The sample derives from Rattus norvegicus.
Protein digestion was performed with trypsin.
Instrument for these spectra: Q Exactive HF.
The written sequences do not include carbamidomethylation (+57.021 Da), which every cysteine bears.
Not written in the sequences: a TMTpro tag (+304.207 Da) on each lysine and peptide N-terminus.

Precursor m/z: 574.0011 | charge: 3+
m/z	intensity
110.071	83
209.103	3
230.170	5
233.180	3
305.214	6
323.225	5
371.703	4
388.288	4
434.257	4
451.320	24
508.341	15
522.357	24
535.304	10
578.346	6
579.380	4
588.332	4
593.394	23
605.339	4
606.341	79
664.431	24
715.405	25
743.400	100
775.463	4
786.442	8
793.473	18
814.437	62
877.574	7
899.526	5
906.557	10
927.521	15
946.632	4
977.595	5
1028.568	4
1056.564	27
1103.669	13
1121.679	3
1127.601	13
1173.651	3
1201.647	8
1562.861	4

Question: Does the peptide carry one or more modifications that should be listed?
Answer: No modifications to list.

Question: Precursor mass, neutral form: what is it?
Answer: Result 1718.981 Da; calc: (m/z − 1.00728) × 3.

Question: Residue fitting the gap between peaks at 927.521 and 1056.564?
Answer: Difference 129.043, in line with glutamate (E) (residue mass 129.043).

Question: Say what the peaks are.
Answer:
mz,ion
451.320,y1
522.357,y2
593.394,y3
664.431,y4
793.473,y5
906.557,y6
977.595,y7
434.257,b1
535.304,b2
606.341,b3
743.400,b4
814.437,b5
927.521,b6
1056.564,b7
1127.601,b8
775.463,y5-H2O
588.332,b3-H2O
578.346,a3
715.405,a4
786.442,a5
899.526,a6
1028.568,a7
209.103,internal-AH
110.071,immonium H
305.214,whole tag

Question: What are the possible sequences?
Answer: {"ETAHALEAAAK": "99%"}

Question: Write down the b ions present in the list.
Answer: b1, b2, b3, b4, b5, b6, b7 and b8.

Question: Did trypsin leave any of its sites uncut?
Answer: None.